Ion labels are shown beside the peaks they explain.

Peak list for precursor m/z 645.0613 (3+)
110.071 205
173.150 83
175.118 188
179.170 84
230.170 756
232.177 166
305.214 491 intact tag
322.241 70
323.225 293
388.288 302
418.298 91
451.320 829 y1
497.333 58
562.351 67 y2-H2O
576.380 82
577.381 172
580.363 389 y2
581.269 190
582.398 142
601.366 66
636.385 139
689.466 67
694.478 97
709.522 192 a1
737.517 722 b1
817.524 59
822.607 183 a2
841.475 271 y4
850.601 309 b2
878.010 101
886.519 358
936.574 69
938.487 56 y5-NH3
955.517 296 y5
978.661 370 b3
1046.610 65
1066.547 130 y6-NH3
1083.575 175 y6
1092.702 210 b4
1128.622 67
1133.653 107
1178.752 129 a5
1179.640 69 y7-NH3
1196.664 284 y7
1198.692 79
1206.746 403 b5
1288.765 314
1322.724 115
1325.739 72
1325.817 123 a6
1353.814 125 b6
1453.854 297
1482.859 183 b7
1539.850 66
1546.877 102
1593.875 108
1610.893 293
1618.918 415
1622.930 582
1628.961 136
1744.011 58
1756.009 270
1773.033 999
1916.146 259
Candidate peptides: {"[TMTpro]-K[TMTpro]IQNNFEK[TMTpro]": "very high"}
Modified residues: a TMTpro tag on the N-terminus, a TMTpro tag on K1 and a TMTpro tag on K8; Chemical formula: C69[13C]21H148N16[15N]6O23; Intensity explained: 42%; Bonds covered: 7 of 7; Species: Mus musculus; Precursor neutral mass: 1932.162 Da; Order taken from the database: none

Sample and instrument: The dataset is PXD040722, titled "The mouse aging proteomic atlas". The sample was sourced from Mus musculus. Conditions of this sample: strain: C57BL/6J; genotype: wild type; mixed in run: ages 6, 15, 24 and 30 months. Digestion protease: trypsin. The instrument in this experiment was Orbitrap Fusion Lumos.